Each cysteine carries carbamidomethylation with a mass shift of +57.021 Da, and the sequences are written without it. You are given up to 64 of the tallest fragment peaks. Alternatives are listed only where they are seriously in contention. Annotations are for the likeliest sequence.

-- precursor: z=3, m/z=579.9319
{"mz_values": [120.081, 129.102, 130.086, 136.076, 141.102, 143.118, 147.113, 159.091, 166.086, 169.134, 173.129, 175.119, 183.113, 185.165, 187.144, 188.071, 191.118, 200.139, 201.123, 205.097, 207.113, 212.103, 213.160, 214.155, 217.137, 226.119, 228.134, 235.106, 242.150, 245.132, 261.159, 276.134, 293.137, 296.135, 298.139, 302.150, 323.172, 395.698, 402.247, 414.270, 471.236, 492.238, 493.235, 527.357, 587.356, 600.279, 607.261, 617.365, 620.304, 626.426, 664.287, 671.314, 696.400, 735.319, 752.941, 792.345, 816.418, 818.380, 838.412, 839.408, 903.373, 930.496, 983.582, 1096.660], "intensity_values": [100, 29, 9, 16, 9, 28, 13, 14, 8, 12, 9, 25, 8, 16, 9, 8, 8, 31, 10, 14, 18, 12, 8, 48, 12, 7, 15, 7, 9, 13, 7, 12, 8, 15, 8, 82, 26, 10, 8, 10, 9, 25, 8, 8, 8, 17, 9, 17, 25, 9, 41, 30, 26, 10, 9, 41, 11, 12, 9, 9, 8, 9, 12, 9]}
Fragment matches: y1 +R (175.119) | y3 +MW (492.238) | y4 +D (607.261) | y5 +G (664.287) | y6 +A (735.319) | y7 +G (792.345) | b2 +SF (235.106) | b4 +VH (471.236) | b5 +E (600.279) | b6 +A (671.314) | b7 +F (818.380) | y8-NH3 (903.373) | b9-H2O++ (493.235) | a2 (207.113) | Imm-F (120.081) | Imm-W (159.091)
Putative IDs:
1) SFVHEAFQGAGDMWR (secure)
Modified residues: none; Molecular formula: C78H108N22O22S; Calculated mass: 1736.7729 Da; Intensity explained: 35%; Backbone bonds with an ion: 11 of 14; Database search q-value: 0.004; Measured neutral mass: 1736.774 Da

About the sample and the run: Runs compare knockout and wild-type samples across two acquisition batches. The later batch pairs liver and lung samples from individual knockout and wild-type animals; the earlier batch splits samples into H and L groups. Conditions of this sample: material: lung. Proteolytic enzyme: trypsin. Fragmentation by HCD.